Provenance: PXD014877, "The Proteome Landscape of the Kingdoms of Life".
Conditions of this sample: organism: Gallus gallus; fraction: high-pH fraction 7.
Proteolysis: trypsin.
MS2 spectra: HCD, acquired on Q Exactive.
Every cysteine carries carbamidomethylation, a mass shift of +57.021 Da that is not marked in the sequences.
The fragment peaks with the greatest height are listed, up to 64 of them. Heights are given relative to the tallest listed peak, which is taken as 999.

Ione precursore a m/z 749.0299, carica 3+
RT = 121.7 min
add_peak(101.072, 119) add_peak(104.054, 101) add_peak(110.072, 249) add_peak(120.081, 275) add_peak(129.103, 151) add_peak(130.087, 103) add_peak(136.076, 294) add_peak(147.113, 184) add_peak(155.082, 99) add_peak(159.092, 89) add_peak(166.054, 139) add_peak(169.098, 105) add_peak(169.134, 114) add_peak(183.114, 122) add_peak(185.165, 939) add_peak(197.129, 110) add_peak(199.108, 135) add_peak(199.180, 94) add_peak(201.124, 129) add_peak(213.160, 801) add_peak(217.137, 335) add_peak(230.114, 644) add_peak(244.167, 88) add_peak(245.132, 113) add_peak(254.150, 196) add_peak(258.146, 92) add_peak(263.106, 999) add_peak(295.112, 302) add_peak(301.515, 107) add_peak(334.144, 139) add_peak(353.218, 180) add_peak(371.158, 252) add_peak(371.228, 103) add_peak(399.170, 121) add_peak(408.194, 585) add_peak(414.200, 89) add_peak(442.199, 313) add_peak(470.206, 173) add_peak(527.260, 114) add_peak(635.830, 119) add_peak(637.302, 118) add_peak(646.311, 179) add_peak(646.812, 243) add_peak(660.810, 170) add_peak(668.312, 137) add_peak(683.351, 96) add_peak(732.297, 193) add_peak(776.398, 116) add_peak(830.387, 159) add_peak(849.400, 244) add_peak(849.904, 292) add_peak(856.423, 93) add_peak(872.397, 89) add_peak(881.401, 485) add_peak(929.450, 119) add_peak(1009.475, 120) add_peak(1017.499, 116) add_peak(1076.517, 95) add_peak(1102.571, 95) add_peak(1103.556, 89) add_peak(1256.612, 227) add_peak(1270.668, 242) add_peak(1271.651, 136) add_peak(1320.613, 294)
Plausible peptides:
- VIISAPSADAPMFVMGMNHEK: 0.90
Formula: C98H157N25O29S3
Precursor error: -2.8 ppm
Bond coverage: 5 of 20
Stretches of unproven order: V1-I2, I3-A5, P6-A10, P11-M17, N18-E20
Assigned peaks: 104.054: immonium M | 110.072: immonium H | 120.081: immonium F | 129.103: y1-H2O | 130.087: y1-NH3 | 147.113: y1 | 185.165: a2 | 213.160: b2 | 258.146: y2-H2O | 371.158: int. PSAD | 442.199: int. PSADA | 527.260: y4 | 660.810: y11++ | 872.397: y16-H2O++ | 881.401: y16++ | 1320.613: y11